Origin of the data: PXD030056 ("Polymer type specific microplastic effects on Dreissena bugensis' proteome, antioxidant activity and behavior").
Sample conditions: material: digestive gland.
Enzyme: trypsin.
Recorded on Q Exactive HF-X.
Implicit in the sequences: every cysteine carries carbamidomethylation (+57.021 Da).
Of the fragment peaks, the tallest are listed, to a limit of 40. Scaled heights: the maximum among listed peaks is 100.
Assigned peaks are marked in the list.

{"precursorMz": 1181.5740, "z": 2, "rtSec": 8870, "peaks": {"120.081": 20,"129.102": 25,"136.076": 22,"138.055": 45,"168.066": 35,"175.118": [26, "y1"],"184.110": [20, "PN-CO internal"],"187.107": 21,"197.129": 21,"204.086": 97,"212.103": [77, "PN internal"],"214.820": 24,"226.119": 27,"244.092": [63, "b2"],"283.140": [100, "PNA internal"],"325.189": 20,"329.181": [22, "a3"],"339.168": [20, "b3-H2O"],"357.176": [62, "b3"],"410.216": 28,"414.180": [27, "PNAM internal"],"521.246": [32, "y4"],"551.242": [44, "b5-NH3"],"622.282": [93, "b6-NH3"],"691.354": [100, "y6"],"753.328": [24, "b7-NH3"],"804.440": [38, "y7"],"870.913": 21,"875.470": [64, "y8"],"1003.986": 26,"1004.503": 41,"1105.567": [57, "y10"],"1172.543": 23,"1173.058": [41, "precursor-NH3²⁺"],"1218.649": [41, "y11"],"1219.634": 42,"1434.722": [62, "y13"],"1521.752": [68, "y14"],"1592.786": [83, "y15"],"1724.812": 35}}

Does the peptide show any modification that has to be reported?
No reportable modification.

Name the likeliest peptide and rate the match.
  QDLPNAMASSEITEALGLNTMR (prob. 99%)

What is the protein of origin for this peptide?
ADP-ribosylation factor (DPMN_120504, A0A9D4JS65, Dreissena polymorpha), residues 128 to 149.